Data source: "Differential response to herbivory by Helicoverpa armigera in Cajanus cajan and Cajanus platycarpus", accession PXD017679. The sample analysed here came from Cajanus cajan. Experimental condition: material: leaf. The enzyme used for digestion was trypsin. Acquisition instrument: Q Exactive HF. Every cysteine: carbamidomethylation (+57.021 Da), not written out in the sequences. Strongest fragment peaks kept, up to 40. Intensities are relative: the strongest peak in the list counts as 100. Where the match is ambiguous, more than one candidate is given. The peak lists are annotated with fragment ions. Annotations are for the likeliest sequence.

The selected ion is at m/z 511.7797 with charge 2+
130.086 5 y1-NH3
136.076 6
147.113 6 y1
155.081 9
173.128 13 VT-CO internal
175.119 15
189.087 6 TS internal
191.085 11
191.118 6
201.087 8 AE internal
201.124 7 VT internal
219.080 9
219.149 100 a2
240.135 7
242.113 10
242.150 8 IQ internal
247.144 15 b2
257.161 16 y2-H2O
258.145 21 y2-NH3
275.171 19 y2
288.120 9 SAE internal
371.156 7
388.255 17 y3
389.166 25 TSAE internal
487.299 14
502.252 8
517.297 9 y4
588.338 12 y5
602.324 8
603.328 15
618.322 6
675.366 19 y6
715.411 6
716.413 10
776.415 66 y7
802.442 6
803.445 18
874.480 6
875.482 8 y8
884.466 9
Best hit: FVTSAEIQK
Certainty: confident
Other contenders: none close
Modifications: none
Molecular formula: C46H75N11O15
Theoretical neutral mass: 1021.5444 Da
Precursor mass error: +0.4 ppm
From protein: Ubiquitin thioesterase (KK1_038759, A0A151RBZ5)
Location: 155-163
Organism: Cajanus cajan
Residues the ladder does not order: none